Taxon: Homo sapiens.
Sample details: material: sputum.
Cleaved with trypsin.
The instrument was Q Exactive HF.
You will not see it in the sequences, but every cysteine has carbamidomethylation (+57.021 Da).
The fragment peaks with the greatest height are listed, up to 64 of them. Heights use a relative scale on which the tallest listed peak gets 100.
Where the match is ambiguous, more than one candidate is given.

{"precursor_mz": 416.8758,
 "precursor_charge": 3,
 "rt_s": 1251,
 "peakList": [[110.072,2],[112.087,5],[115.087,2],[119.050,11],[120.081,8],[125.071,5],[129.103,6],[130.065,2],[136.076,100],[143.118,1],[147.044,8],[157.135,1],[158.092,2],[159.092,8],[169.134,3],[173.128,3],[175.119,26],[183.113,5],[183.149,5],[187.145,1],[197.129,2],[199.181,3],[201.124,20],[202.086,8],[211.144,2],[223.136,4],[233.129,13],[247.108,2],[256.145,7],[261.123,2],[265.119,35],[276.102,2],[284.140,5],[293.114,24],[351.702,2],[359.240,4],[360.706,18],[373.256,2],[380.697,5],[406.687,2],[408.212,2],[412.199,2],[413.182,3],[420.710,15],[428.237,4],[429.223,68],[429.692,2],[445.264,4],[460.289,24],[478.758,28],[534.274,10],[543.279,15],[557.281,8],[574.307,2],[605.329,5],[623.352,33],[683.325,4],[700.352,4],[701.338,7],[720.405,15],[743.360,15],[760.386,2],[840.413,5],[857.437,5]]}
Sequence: YEVPWENRR
Match confidence: 99%
Modifications: none; Calculated monoisotopic mass: 1247.6047 Da; Precursor mass error: +0.7 ppm; Matched intensity: 64%; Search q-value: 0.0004; Source protein: Cystatin-SN (CST1, P01037); Cleavage: one end was not made by the enzyme; Stretches of unproven order: N7-R8
Identified fragments: immonium R-NH3 (112.087), immonium Y (136.076), y(1)-NH3+ (158.092), immonium W (159.092), internal-VP-CO (169.134), y(1)+ (175.119), internal-VP (197.129), y(3)++ (223.136), internal-PW-CO (256.145), a(2)+ (265.119), internal-PW (284.140), b(2)+ (293.114), y(5)++ (380.697), internal-PWE (413.182), y(6)-NH3++ (420.710), y(3)-NH3+ (428.237), y(6)++ (429.223), y(3)+ (445.264), y(7)++ (478.758), y(8)-H2O++ (534.274), y(8)++ (543.279), y(4)-NH3+ (557.281), y(4)+ (574.307), internal-PWENR (683.325), y(5)-NH3+ (743.360), y(5)+ (760.386), y(6)-NH3+ (840.413), y(6)+ (857.437)